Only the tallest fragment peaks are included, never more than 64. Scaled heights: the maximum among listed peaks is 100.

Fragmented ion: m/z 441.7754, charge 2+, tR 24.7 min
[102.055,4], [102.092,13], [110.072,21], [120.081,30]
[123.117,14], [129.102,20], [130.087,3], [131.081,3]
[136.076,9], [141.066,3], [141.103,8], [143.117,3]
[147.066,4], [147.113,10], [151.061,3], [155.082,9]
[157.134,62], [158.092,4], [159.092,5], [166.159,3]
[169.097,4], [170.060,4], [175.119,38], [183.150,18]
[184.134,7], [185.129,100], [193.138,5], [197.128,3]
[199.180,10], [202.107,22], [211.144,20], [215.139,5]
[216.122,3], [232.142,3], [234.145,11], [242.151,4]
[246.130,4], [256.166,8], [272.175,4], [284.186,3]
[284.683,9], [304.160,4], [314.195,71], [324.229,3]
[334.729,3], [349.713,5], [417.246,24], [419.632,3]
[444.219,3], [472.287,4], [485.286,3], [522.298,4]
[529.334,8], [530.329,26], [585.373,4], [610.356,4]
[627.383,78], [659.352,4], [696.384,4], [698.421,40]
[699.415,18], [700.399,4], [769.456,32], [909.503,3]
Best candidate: LAAPLLER - confident, 99%
Calculated monoisotopic mass: 881.5335 Da
Cleavages seen: 7 of 7
From protein: Kinesin-like protein KIF14 (KIF14, Q15058)
Species: Homo sapiens
Precursor neutral mass: 881.536 Da
Order not shown by the fragments: none
Assigned peaks: b2 185.129, y5 627.383, y5(2+) 314.195, a2 157.134, y6 698.421, y1 175.119, y7 769.456, y4 530.329, y3 417.246, PL internal 211.144, PL-CO internal 183.150, b3 256.166, AP-CO internal 141.103, y6(2+) 349.713, y2 304.160, AP internal 169.097, y5-NH3 610.356, imm E 102.055, y1-NH3 158.092, PLL internal 324.229

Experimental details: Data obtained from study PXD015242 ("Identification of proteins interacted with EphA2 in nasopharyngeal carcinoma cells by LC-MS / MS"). The sample was taken from Homo sapiens. Cleavage enzyme: trypsin. The fragmentation method was HCD, and the measurements were made on Q Exactive.